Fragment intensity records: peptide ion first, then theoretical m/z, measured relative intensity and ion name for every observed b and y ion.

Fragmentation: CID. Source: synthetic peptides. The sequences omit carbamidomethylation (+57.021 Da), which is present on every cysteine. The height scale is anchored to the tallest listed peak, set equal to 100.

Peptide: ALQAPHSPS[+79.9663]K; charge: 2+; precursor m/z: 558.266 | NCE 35
185.13 = 10 (b2)
313.19 = 41 (b3)
314.11 = 3 (y2)
353.19 = 1 (b7(2+))
366.66 = 6 (y6(2+))
384.22 = 26 (b4)
402.18 = 2 (y7(2+))
411.16 = 2 (y3)
466.21 = 25 (y8(2+))
481.28 = 3 (b5)
485.21 = 11 (b9(2+))
498.20 = 26 (y4)
522.75 = 19 (y9(2+))
618.34 = 9 (b6)
635.25 = 11 (y5)
705.37 = 12 (b7)
732.31 = 100 (y6)
802.42 = 2 (b8)
803.34 = 64 (y7)
969.42 = 11 (b9)

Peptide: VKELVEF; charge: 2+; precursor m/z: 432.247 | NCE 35
166.09 = 44 (y1)
228.17 = 1 (b2)
295.13 = 32 (y2)
349.71 = 8 (b6(2+))
357.21 = 7 (b3)
394.20 = 6 (y3)
470.30 = 8 (b4)
507.28 = 7 (y4)
569.37 = 72 (b5)
636.32 = 3 (y5)
698.41 = 100 (b6)

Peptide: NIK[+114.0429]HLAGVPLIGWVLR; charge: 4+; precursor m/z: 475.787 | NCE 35
175.12 = 1 (y1)
228.13 = 2 (b2)
287.18 = 7 (y4(2+))
288.20 = 9 (y2)
315.69 = 19 (y5(2+))
316.52 = 5 (b8(3+))
348.87 = 4 (b9(3+))
372.23 = 13 (y6(2+))
386.56 = 2 (b10(3+))
387.27 = 23 (y3)
424.74 = 15 (b7(2+))
443.27 = 29 (b12(3+))
505.29 = 8 (b13(3+))
522.80 = 5 (b9(2+))
538.32 = 8 (b14(3+))
558.34 = 3 (y14(3+))
573.35 = 16 (y4)
576.01 = 6 (b15(3+))
579.34 = 100 (b10(2+))
596.03 = 1 (y15(3+))
630.37 = 34 (y5)
635.89 = 31 (b11(2+))
664.40 = 23 (b12(2+))
743.46 = 3 (y6)
757.44 = 5 (b13(2+))
806.97 = 2 (b14(2+))
947.54 = 1 (b8)

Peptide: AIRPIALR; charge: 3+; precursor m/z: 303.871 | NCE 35
175.12 = 9 (y1)
180.12 = 2 (y3(2+))
185.13 = 8 (b2)
276.19 = 5 (b5(2+))
285.19 = 3 (y5(2+))
288.20 = 8 (y2)
311.71 = 5 (b6(2+))
341.23 = 2 (b3)
359.24 = 16 (y3)
363.24 = 100 (y6(2+))
419.78 = 18 (y7(2+))
551.37 = 2 (b5)